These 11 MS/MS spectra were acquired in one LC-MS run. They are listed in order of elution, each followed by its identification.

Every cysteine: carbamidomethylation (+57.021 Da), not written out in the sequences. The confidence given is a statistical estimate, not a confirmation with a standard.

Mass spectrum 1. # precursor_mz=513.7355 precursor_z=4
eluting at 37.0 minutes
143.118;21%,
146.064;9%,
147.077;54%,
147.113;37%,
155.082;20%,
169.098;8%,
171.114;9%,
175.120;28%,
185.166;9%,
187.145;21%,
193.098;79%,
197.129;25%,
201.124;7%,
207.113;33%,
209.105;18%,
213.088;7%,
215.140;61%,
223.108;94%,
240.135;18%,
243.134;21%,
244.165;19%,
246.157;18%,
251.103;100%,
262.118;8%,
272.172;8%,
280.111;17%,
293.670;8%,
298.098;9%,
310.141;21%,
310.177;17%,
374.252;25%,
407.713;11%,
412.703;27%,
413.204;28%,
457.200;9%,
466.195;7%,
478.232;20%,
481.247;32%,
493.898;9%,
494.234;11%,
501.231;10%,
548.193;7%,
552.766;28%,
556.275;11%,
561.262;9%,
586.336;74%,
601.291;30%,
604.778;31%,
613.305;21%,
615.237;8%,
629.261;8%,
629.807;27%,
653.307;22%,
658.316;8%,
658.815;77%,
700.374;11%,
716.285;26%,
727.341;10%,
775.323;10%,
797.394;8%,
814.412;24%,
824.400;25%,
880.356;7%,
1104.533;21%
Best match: LEKDDENSCFNNPDKAR (99%)
Chemical formula: C83H130N26O33S
Precursor error: +5.6 ppm
Intensity explained: 27%
Source protein: Nematocyst expressed protein 3 (v1g238654, A7RJ12)
Location: 63-79
Order not shown by the fragments: L1-E2, K3-D5, E6-N7, P13-D14
Fragment ions: y1 (175.120), a2 (215.140), b2 (243.134), y2 (246.157), y5^2 (293.670), y3 (374.252), y7^2 (407.713), b8-H2O^2 (457.200), y8^2 (481.247), y9^2 (561.262), y5 (586.336), b5 (601.291), y10^2 (604.778), y6 (700.374), y13-NH3^2 (775.323), y7-NH3 (797.394), y7 (814.412)

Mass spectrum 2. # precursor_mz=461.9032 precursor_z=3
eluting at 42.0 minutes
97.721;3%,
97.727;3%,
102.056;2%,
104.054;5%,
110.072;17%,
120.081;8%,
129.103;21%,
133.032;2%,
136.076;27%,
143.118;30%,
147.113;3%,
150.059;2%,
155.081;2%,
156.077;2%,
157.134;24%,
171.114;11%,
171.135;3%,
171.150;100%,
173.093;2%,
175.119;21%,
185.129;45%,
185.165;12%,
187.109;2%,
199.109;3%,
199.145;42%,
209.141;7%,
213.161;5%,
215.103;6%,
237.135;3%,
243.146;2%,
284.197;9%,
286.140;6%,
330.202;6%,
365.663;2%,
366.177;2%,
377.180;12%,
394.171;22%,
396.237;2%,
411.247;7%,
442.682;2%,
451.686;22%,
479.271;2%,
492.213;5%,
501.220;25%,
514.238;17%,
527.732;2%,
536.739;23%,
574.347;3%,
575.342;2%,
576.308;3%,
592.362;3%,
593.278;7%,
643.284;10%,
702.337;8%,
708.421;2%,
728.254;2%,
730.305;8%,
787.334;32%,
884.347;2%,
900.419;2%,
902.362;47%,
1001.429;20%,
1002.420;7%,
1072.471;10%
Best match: VVIAVDGSEHSDR (99%)
Chemical formula: C57H94N18O22
Precursor error: +6.3 ppm
Intensity explained: 80%
Order not shown by the fragments: S11-D12
Fragment ions: imm. E (102.056), imm. H (110.072), internal-AV-CO (143.118), internal-IA-CO (157.134), internal-AV (171.114), a2 (171.150), y1 (175.119), internal-IA (185.129), internal-VI-CO (185.165), internal-VD-CO (187.109), b2 (199.145), internal-VI (213.161), internal-VD (215.103), internal-VIA (284.197), internal-AVD (286.140), y6^2 (365.663), y3 (377.180), y7^2 (394.171), y8-H2O^2 (442.682), y8^2 (451.686), y9-H2O^2 (492.213), y9^2 (501.220), y4 (514.238), y10-H2O^2 (527.732), y10^2 (536.739), y11^2 (593.278), y5 (643.284), y6 (730.305), y7 (787.334), y8-H2O (884.347), y8 (902.362), y9 (1001.429), y10 (1072.471)

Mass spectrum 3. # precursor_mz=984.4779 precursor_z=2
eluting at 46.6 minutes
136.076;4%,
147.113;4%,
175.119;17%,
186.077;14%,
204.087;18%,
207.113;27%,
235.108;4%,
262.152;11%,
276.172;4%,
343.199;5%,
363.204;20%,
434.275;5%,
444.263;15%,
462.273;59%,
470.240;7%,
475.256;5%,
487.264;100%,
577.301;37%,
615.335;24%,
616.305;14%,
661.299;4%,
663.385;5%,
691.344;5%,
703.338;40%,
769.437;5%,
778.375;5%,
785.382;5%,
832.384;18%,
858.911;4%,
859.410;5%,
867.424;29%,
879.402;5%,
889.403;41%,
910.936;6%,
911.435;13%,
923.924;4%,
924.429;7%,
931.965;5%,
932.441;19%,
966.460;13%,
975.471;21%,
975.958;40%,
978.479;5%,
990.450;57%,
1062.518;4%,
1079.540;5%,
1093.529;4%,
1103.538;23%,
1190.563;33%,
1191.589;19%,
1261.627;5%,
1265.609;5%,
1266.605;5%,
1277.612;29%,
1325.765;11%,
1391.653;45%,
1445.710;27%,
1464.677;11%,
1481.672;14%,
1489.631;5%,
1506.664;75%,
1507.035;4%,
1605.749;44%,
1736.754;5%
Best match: SFKVDNSSLTGESEPQSR (99%)
Chemical formula: C81H130N24O33
Precursor error: +9.2 ppm
Intensity explained: 79%
Source protein: Sodium/potassium-transporting ATPase subunit alpha (NEMVEDRAFT_v1g186331, A7S6M1)
Location: 238-255
Order not shown by the fragments: S1-F2, P15-Q16
Fragment ions: y1 (175.119), a2 (207.113), b2 (235.108), y2 (262.152), internal-FK (276.172), internal-KVD (343.199), b3 (363.204), a4 (434.275), b4-H2O (444.263), b4 (462.273), y4-NH3 (470.240), y4 (487.264), b5 (577.301), y5 (616.305), b6 (691.344), y6 (703.338), b7 (778.375), y7 (832.384), y16-NH3^2 (858.911), y16-NH3^2+i (859.410), y16^2 (867.424), y8 (889.403), y17-NH3^2 (932.441), prec-H2O^2 (975.471), prec-NH3^2 (975.958), y9 (990.450), b10-NH3 (1062.518), b10 (1079.540), y10 (1103.538), y11 (1190.563), b12 (1265.609), b12+i (1266.605), y12 (1277.612), y13 (1391.653), b14 (1481.672), y14-NH3 (1489.631), y14 (1506.664), y15 (1605.749)

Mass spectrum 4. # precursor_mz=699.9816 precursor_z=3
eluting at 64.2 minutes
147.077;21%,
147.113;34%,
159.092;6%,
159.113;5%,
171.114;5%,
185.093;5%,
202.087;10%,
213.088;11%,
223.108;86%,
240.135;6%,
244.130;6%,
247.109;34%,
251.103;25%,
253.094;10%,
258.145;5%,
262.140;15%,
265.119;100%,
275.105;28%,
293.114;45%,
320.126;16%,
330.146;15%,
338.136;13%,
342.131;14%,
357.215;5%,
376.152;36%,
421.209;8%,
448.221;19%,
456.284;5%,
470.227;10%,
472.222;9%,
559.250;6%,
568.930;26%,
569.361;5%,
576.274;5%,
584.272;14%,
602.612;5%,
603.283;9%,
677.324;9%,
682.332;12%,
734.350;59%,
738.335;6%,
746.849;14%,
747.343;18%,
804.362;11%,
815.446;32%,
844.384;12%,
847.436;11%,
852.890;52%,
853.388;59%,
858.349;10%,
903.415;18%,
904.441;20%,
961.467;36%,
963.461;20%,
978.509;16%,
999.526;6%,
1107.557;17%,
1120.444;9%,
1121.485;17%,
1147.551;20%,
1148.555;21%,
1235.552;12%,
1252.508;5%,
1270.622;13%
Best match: EYTPDEKNCGGIGTQWDK (99%)
Chemical formula: C89H132N24O33S
Precursor error: +5.7 ppm
Intensity explained: 59%
Source protein: Chitin-binding type-4 domain-containing protein (NEMVEDRAFT_v1g209103, A7SA41)
Location: 52-69
Order not shown by the fragments: E1-Y2, N8-C9
Fragment ions: y1 (147.113), imm. W (159.092), internal-GI (171.114), internal-PD-CO (185.093), internal-PD (213.088), internal-EK-H2O (240.135), y2-H2O (244.130), internal-EK (258.145), y2 (262.140), a2 (265.119), b2-H2O (275.105), b2 (293.114), internal-PDE (342.131), b3-H2O (376.152), y3 (448.221), internal-PDEK (470.227), y4-NH3 (559.250), y15^3 (568.930), y4 (576.274), internal-PDEKN (584.272), y16^3 (602.612), y5 (677.324), y12^2 (682.332), y6 (734.350), y13-NH3^2 (738.335), y13^2 (746.849), y14^2 (804.362), y15-NH3^2 (844.384), y7 (847.436), y15^2 (852.890), y15^2+i (853.388), y16^2 (903.415), y9 (961.467), b9-NH3 (1120.444), y11 (1235.552)

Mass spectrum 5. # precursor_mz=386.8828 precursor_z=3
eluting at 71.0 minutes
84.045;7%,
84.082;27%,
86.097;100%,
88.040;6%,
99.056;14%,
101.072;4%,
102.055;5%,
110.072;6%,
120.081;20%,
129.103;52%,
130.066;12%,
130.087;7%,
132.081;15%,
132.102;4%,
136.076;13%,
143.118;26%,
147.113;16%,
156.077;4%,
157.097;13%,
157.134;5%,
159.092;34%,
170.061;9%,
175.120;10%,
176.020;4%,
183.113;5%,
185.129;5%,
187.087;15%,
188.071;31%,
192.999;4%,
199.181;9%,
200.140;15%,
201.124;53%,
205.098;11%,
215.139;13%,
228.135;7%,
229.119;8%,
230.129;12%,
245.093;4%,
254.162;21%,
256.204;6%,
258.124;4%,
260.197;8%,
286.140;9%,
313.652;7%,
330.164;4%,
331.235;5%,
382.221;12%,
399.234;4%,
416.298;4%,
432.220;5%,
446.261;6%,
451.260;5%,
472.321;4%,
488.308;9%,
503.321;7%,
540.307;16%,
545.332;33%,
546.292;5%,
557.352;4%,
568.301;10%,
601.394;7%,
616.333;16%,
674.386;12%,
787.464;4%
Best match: AWNLEELRK (98%)
Chemical formula: C52H83N15O15
Precursor error: +6.3 ppm
Intensity explained: 41%
Source protein: Uncharacterized protein (NEMVEDRAFT_v1g140538, A7RTN2)
Location: 30-38
Order not shown by the fragments: A1-W2, L7-R8
Fragment ions: imm. E-H2O (84.045), imm. K-NH3 (84.082), imm. L/I (86.097), imm. E (102.055), y1-H2O (129.103), y1-NH3 (130.087), y1 (147.113), imm. W (159.092), y3-NH3^2 (200.140), a2 (230.129), b2 (258.124), internal-ELR (399.234), y3 (416.298), y7^2 (451.260), y4 (545.332), y5 (674.386), y6 (787.464)

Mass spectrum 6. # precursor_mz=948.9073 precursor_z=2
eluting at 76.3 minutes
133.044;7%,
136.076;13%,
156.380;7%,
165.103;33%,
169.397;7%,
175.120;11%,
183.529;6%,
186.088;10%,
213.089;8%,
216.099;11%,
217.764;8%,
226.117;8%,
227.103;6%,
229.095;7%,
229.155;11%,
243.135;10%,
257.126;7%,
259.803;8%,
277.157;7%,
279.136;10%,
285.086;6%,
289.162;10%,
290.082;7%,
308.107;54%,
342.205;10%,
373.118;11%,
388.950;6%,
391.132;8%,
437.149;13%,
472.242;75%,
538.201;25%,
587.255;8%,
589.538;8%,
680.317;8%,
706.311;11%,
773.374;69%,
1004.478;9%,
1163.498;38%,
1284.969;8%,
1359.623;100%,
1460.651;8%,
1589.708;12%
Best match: FCETPVCTEPCLNGGR (90%)
Chemical formula: C77H121N23O27S3
Precursor error: +1.9 ppm
Intensity explained: 57%
Source protein: EGF-like domain-containing protein (NEMVEDRAFT_v1g24372, A7SBY7)
Location: 90-105
Order not shown by the fragments: F1-C2, P5-V6, C7-E9, P10-N13
Fragment ions: imm. C(cam) (133.044), y1 (175.120), internal-EP (227.103), internal-NGG (229.095), y3 (289.162), internal-CE (290.082), b2 (308.107), internal-CET-H2O (373.118), internal-CET (391.132), b3 (437.149), b4 (538.201), y12^2 (680.317), y7 (773.374), y10 (1163.498), y12 (1359.623), y13 (1460.651), y14 (1589.708)

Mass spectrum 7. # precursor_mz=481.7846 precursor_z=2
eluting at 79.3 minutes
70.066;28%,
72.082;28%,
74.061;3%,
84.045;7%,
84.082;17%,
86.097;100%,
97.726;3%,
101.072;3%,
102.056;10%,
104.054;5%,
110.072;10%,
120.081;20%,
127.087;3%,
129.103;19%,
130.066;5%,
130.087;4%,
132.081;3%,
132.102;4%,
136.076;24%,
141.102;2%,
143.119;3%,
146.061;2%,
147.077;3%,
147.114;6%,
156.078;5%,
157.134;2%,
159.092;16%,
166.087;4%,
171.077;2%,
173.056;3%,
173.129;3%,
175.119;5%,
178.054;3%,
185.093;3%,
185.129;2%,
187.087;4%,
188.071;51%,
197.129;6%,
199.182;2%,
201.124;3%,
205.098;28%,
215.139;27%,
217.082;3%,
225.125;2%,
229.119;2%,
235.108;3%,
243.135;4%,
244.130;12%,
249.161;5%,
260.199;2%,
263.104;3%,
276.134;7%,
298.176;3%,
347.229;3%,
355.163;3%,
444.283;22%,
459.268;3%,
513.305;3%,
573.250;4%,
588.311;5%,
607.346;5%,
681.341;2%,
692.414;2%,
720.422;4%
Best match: EILYPSLK (99%)
Chemical formula: C46H75N9O13
Precursor error: +6.4 ppm
Intensity explained: 51%
Order not shown by the fragments: E1-I2
Fragment ions: imm. P (70.066), imm. E-H2O (84.045), imm. K-NH3 (84.082), imm. L/I (86.097), a1 (102.056), y1-H2O (129.103), y1-NH3 (130.087), imm. Y (136.076), y1 (147.114), internal-SL-CO (173.129), internal-PS (185.093), internal-SL (201.124), a2 (215.139), b2-H2O (225.125), b2 (243.135), y2 (260.199), internal-PSL (298.176), y3 (347.229), y4 (444.283), y5 (607.346), y6 (720.422)

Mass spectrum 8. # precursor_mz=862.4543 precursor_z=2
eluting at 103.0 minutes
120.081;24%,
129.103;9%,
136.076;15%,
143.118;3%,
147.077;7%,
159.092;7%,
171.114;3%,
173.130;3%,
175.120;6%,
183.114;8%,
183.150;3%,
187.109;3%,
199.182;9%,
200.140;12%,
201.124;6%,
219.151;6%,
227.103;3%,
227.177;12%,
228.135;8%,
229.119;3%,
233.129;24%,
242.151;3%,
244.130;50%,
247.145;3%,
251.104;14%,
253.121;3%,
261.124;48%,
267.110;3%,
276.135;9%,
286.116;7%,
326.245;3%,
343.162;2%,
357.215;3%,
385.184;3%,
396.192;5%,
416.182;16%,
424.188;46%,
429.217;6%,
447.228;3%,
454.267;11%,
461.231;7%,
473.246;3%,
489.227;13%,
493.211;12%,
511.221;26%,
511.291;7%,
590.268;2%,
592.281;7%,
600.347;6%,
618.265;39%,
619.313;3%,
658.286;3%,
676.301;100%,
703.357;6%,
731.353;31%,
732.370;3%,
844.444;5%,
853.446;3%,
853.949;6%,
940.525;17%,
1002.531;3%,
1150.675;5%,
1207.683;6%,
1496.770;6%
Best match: QVDSSGPLPDILQQAR (90%)
Chemical formula: C73H122N22O26
Precursor error: +2.3 ppm
Intensity explained: 9%
Source protein: Peptidase S1 domain-containing protein (NEMVEDRAFT_v1g140545, A7T0K9)
Location: 136-151
Order not shown by the fragments: Q1-V2, G6-L8, P9-A15
Fragment ions: y1 (175.120), a2 (200.140), b2 (228.135), b3 (343.162), prec-H2O^2 (853.446), prec-NH3^2 (853.949), y8 (940.525), y11 (1207.683), y14 (1496.770)

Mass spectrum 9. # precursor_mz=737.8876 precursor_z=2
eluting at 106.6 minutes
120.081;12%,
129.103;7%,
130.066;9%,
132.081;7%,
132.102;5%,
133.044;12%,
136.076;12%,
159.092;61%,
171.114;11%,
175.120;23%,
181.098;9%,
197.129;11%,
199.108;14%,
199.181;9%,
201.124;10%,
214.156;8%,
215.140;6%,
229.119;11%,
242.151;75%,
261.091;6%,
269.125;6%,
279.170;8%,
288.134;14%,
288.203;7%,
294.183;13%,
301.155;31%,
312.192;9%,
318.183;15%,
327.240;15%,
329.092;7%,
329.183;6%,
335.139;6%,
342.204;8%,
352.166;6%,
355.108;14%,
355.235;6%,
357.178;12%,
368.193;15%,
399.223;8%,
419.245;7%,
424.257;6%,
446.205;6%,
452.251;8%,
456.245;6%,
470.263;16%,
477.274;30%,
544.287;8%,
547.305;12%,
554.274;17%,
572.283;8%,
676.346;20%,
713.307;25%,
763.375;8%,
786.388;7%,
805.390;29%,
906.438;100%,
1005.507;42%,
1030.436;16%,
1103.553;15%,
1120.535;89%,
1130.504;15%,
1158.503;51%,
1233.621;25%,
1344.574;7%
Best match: AGLLDVTEEQMIR (99%)
Chemical formula: C62H107N17O22S
Precursor error: +7.4 ppm
Intensity explained: 48%
Order not shown by the fragments: A1-L3
Fragment ions: internal-GL (171.114), y1 (175.120), internal-VT (201.124), a3 (214.156), internal-LD (229.119), b3 (242.151), y2 (288.203), a4 (327.240), internal-LLD (342.204), b4 (355.235), internal-GLLD (399.223), y3 (419.245), b5-H2O (452.251), b5 (470.263), y4 (547.305), y5 (676.346), y6 (805.390), y7 (906.438), y8 (1005.507), y9 (1120.535), y10 (1233.621)

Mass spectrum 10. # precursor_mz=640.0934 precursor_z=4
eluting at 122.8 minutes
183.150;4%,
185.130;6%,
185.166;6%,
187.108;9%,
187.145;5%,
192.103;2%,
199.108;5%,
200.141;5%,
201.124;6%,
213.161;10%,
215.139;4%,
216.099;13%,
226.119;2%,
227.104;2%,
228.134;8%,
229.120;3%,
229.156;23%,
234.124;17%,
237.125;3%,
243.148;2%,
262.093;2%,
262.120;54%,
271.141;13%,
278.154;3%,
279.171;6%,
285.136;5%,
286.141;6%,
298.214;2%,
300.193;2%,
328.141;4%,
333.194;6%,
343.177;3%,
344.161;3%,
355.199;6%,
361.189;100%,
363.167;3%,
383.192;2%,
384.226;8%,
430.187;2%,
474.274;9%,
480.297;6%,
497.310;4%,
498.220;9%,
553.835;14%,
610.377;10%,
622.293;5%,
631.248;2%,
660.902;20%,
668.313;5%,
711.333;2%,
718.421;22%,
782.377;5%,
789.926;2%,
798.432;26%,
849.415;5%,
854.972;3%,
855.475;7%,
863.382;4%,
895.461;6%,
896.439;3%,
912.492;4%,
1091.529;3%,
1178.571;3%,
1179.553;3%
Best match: TNFTGTLNICDTLFPLLRPHAR (90%)
Chemical formula: C114H181N33O32S
Precursor error: +6.8 ppm
Intensity explained: 22%
Source protein: carbonyl reductase (NADPH) (NEMVEDRAFT_v1g238099, A7RGK5)
Location: 114-135
Order not shown by the fragments: T1-N2, T4-N8, P15-R22
Fragment ions: b2 (216.099), b3 (363.167), y8^2 (480.297), y9^2 (553.835), y10^2 (610.377), y11^2 (660.902), y12^2 (718.421), y13^2 (798.432), b8 (849.415), y14^2 (854.972)

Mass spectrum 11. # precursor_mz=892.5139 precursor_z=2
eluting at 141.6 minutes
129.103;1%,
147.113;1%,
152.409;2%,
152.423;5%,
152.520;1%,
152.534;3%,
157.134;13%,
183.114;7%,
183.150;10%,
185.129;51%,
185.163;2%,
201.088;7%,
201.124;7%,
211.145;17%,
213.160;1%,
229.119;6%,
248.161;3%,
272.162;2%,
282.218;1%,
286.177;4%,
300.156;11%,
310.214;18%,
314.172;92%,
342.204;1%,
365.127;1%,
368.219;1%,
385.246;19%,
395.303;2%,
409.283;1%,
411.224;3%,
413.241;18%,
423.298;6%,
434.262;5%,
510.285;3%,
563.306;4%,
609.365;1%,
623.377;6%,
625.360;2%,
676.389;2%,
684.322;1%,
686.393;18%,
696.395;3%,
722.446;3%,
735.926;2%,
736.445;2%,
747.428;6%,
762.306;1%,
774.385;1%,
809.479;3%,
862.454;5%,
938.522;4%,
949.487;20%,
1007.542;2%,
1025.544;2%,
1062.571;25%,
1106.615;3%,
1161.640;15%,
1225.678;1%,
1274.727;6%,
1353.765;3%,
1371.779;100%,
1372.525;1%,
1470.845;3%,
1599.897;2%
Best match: IAEVPLVISDAIESVTK (99%)
Chemical formula: C80H138N18O27
Precursor error: +8.6 ppm
Intensity explained: 91%
Source protein: Large ribosomal subunit protein uL4 C-terminal domain-containing protein (NEMVEDRAFT_v1g237610, A7SZ61)
Location: 145-161
Order not shown by the fragments: I1-A2, S14-V15
Fragment ions: y1-H2O (129.103), y1 (147.113), a2 (157.134), internal-IS-H2O (183.114), internal-PL-CO (183.150), b2 (185.129), internal-LV-CO (185.163), internal-AE (201.088), internal-IS (201.124), internal-PL (211.145), internal-LV (213.160), internal-EV (229.119), y2 (248.161), a3 (286.177), internal-AEV (300.156), internal-VPL (310.214), b3 (314.172), a4 (385.246), internal-VPLV (409.283), b4 (413.241), internal-PLVI (423.298), y4 (434.262), y5 (563.306), b6 (623.377), internal-PLVISD (625.360), y6 (676.389), y13^2 (686.393), b7 (722.446), y14^2 (735.926), y7 (747.428), y8 (862.454), y9 (949.487), y10 (1062.571), y11 (1161.640), y12 (1274.727), y13-H2O (1353.765), y13 (1371.779), y14 (1470.845), y15 (1599.897)

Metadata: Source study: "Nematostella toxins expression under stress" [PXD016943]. The sample is from Nematostella vectensis. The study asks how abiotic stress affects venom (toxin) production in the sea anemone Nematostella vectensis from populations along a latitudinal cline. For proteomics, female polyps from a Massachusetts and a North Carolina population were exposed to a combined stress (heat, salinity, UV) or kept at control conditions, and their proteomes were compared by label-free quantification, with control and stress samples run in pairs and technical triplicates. Three female polyps per tube frozen in liquid nitrogen, lysed in 8 M urea/400 mM ammonium bicarbonate, centrifuged, BCA assay; 10 µg protein analysed by LC-MS/MS on Q Exactive Plus, label-free quantification, technical triplicates. The sample: material: whole polyps (3 females pooled); strain: North Carolina population; treatment: control (20 °C, normal conditions). Digestion protease: trypsin. Spectra were acquired by HCD fragmentation.